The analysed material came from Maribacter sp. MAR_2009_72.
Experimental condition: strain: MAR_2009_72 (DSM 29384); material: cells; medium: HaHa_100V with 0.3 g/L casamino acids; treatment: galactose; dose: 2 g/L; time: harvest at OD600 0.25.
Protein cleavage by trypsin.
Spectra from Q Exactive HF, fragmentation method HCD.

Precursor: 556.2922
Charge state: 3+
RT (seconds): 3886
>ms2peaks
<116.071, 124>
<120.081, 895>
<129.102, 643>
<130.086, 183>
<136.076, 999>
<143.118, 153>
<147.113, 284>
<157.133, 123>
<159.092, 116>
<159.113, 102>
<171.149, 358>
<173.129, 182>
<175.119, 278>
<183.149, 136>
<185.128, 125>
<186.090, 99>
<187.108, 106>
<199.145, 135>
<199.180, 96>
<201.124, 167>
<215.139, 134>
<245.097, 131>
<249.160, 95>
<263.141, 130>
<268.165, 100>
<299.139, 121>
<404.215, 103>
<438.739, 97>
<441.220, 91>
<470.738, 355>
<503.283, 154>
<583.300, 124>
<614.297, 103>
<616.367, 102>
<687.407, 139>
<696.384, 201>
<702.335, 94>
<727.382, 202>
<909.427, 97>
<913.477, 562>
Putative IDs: {"YYLHFNAAALVDAAK": "90%"}
Modifications: none
Elemental formula: C79H115N19O21
Calculated monoisotopic mass: 1665.8515 Da
Precursor error: +2.0 ppm
Share of listed intensity explained: 46%
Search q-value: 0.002
Stretches of unproven order: Y1-A7, D12-A14
Ion assignments: 120.081 = immonium F, 129.102 = y1-H2O, 130.086 = y1-NH3, 136.076 = immonium Y, 147.113 = y1, 201.124 = y2-NH3, 299.139 = a2, 404.215 = y4, 503.283 = y5, 616.367 = y6, 687.407 = y7, 909.427 = b7